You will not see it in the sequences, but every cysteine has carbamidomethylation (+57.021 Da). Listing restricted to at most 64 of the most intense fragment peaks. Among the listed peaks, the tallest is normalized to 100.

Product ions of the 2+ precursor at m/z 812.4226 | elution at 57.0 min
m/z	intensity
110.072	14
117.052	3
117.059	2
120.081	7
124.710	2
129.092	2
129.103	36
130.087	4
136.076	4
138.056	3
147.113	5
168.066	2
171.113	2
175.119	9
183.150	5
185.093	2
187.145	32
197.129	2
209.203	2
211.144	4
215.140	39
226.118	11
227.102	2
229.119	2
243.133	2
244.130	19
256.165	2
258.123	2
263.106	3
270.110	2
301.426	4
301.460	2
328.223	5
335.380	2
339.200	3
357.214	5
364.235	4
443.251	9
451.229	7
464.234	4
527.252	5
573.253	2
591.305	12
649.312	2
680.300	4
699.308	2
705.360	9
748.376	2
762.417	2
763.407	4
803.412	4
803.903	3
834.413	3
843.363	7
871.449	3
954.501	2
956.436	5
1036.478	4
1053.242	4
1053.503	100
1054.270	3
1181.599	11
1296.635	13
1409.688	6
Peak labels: Imm-F = 120.08, Imm-Y = 136.08, y1 = 175.12, int. PL-CO = 183.15, a2 = 187.15, b2-H2O = 197.13, int. PL = 211.14, b2 = 215.14, int. LD = 229.12, int. DK = 244.13, b3 = 328.22, int. LDK = 357.21, b4 = 443.25, y3 = 451.23, y8++ = 527.25, y9++ = 591.31, y5 = 680.30, y11++ = 705.36, parent-H2O++ = 803.41, parent-NH3++ = 803.90, y6 = 843.36, y7 = 956.44, y8-NH3 = 1036.48, y8 = 1053.50, y9 = 1181.60, y10 = 1296.64, y11 = 1409.69
Assignment: TLLDKPLYNDFER
Reliability: very strong, 99%
Precursor mass error: +0.1 ppm | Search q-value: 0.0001 | Protein: Arachidonate 5-lipoxygenase a (alox5a, B8A697) | Position in protein: 36-48 | Taxon: Danio rerio

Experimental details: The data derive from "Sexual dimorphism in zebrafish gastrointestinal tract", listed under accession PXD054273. Organism: Danio rerio. Recorded for this sample: material: gastrointestinal tract. The proteins were cleaved with trypsin. MS/MS on Q Exactive HF, fragmentation by HCD.